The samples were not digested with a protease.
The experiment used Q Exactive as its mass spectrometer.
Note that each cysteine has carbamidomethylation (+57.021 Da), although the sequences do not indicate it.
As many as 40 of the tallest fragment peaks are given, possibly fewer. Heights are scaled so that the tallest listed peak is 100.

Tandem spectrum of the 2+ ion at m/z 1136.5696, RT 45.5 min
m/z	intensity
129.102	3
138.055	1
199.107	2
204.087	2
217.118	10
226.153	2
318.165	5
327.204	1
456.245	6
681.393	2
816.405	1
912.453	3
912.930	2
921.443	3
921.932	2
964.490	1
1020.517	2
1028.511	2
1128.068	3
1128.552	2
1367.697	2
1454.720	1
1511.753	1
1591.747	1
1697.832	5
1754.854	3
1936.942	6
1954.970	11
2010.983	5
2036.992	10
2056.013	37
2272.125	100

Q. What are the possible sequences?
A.
1. PTKEPKPGSTCLASGWGSITPT, firm

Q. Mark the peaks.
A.
mz,ion
199.107,b2
217.118,y2
226.153,int PK
318.165,y3
327.204,b3
456.245,b4
681.393,b6
912.930,b18-NH3++
921.443,b18++
1028.511,b20++
1367.697,b13
1454.720,b14
1511.753,b15
1591.747,y16
1697.832,b16
1754.854,b17
1936.942,b19-H2O
1954.970,b19
2056.013,b20
2272.125,p